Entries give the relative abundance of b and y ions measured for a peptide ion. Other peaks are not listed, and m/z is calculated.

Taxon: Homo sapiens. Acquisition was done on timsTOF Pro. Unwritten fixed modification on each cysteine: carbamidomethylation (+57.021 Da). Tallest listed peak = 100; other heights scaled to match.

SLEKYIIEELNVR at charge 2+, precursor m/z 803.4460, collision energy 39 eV
330.1660 81 b3
388.2303 33 y3
458.2609 100 b4
621.3243 36 b5
630.3569 44 y5
734.4083 64 b6
759.3995 45 y6
847.4924 49 b7
872.4836 31 y7
976.5350 27 b8
985.5677 36 y8
1148.6310 54 y9
1276.7260 32 y10
1405.7686 33 y11

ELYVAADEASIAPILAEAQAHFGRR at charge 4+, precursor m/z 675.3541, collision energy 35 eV
406.1973 49 b3
505.2657 38 b4
571.7943 49 y10++
628.3364 40 y11++
647.3399 29 b6
733.4048 100 y13++
743.4059 28 y6
768.9233 54 y14++
891.4094 12 b8
904.4999 58 y17++
942.5016 32 y8
962.4465 44 b9

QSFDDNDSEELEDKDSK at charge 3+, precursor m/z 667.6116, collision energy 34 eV
477.2667 32 y4
590.2724 100 y10++
592.2937 94 y5
721.3363 72 y6
822.2900 74 b7
834.4203 61 y7
893.3685 88 y15++
927.8610 42 b16++
963.4630 89 y8
1167.4072 48 b10
1523.6344 26 y13